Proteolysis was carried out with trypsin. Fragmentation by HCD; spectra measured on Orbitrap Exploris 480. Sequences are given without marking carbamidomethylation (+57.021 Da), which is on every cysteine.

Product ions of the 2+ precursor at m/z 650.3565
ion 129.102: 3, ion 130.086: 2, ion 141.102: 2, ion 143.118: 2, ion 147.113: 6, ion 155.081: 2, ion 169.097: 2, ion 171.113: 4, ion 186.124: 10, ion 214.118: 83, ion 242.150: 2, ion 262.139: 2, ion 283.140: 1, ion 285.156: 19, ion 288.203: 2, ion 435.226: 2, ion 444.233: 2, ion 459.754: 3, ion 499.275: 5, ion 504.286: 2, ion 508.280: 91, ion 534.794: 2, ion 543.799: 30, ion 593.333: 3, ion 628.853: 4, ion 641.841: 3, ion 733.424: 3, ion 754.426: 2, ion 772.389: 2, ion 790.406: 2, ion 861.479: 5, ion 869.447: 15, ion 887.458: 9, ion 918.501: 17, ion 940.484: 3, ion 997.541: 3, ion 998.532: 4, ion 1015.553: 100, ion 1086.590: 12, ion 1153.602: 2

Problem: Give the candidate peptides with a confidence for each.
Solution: [Carbamyl]-AVAPGGATRLTDK
Estimated confidence: good

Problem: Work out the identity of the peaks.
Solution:
mz,ion
129.10,y1-18
130.09,y1-17
141.10,AP-28 internal
143.12,VA-28 internal
147.11,y1
155.08,PG internal
169.10,AP internal
171.11,VA internal
186.12,a2
214.12,b2
262.14,y2
283.14,APGG internal
285.16,b3
459.75,y9^2
499.28,y10-18^2
508.28,y10^2
534.79,y11-18^2
543.80,y11^2
593.33,y12^2
641.84,parent-17^2
733.42,y6
861.48,y8
918.50,y9
997.54,y10-18
998.53,y10-17
1015.55,y10
1086.59,y11
1153.60,b12